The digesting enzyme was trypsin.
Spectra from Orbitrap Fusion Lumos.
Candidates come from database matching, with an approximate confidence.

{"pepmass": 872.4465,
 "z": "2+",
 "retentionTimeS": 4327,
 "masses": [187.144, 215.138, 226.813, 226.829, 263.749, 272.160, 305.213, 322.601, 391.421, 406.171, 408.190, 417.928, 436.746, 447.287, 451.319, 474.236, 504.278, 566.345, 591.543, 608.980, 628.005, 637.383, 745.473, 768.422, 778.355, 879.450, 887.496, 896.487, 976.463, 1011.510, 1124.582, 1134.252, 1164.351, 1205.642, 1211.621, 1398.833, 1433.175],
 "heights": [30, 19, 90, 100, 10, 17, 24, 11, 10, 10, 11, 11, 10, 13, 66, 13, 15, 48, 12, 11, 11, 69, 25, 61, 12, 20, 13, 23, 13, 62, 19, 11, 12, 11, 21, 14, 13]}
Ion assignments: 451.319 [y1], 566.345 [y2], 637.383 [y3], 768.422 [y4], 896.487 [y5], 1011.510 [y6], 1124.582 [y7], 1211.621 [y8], 215.138 [b2], 272.160 [b3], 976.463 [b9], 879.450 [y5-NH3], 187.144 [a2], 406.171 [internal GFNS], 305.213 [intact tag]
Call: TLGFNSLDQMADK[TMTpro] - firm
Chemical formula: C69[13C]7H123N17[15N]2O25S; Explained intensity: 53%; Bond coverage: 10 of 12; Protein match: Glycine dehydrogenase (decarboxylating) (gcvP, Q6MPZ6); Protein's organism: Bdellovibrio bacteriovorus; Observed mass: 1742.878 Da